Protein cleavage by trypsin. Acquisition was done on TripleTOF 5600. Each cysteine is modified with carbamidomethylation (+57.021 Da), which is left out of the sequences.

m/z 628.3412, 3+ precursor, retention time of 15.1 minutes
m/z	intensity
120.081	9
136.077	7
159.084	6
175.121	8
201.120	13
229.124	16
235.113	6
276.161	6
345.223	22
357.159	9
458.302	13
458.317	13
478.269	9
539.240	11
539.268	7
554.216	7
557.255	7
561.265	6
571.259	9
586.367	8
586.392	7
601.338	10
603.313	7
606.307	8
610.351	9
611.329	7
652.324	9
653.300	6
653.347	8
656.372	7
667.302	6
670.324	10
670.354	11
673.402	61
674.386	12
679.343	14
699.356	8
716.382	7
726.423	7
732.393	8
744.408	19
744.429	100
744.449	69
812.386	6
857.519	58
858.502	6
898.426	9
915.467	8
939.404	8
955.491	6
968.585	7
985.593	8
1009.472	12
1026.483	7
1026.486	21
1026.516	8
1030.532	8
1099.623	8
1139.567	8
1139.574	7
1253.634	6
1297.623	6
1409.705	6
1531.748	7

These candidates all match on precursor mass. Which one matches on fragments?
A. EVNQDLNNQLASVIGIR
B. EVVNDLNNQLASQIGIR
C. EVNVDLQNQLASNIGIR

B fits best.

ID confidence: 0.99
Assigned peaks: y1 (175.121); y3 (345.223); y4 (458.302); y5 (586.367); y6 (673.402); y7 (744.429); y8 (857.519); y9 (985.593); y10 (1099.623); b5 (557.255); b8 (898.426); b9 (1026.486); b10 (1139.567); b12 (1297.623); y6-NH3 (656.372); y7-H2O (726.423); b5-H2O (539.240); b6-H2O (652.324); b9-NH3 (1009.472); a2 (201.120)